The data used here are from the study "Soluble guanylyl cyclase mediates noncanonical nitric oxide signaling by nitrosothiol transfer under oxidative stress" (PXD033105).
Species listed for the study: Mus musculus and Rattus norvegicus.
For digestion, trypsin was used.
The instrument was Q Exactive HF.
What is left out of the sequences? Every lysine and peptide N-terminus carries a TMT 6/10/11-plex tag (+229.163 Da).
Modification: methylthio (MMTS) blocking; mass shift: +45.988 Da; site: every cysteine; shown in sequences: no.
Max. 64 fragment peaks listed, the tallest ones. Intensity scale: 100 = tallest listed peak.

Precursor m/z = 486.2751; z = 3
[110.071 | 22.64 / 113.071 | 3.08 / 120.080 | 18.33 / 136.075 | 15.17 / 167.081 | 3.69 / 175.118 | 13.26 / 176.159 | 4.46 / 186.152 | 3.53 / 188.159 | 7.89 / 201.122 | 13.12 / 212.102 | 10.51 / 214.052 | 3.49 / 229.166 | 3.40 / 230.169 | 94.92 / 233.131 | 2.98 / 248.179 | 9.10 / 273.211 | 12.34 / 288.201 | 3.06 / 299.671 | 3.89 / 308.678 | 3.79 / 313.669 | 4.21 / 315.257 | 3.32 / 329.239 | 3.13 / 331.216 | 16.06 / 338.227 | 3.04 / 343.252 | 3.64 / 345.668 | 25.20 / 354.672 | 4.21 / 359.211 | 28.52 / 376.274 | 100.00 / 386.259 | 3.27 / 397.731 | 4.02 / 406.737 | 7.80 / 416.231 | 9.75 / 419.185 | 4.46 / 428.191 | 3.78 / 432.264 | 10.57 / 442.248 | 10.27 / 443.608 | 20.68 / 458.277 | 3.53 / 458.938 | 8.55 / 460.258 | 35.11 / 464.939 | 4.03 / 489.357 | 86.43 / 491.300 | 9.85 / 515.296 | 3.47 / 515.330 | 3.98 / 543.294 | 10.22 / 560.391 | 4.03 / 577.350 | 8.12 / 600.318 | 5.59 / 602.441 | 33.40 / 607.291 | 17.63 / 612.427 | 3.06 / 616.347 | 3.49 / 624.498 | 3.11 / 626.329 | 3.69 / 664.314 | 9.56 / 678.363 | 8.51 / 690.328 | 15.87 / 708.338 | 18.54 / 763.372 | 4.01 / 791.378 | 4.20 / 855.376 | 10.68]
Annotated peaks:
230.169 whole tag
331.216 a1+
359.211 b1+
376.274 y1+
432.264 a2+
442.248 b2-H2O+
460.258 b2+
464.939 precursor-CH4SO+++
489.357 y2+
543.294 b3-CH4SO+
602.441 y3+
607.291 b3+
690.328 b4-H2O+
708.338 b4+
791.378 b5-CH4SO+
855.376 b5+
Putative peptide: ETM(+15.99)TM(+15.99)ILK (near certain)
Mods: oxidation on M3 and oxidation on M5 | Theoretical neutral mass: 1455.8083 Da | Order not shown by the fragments: none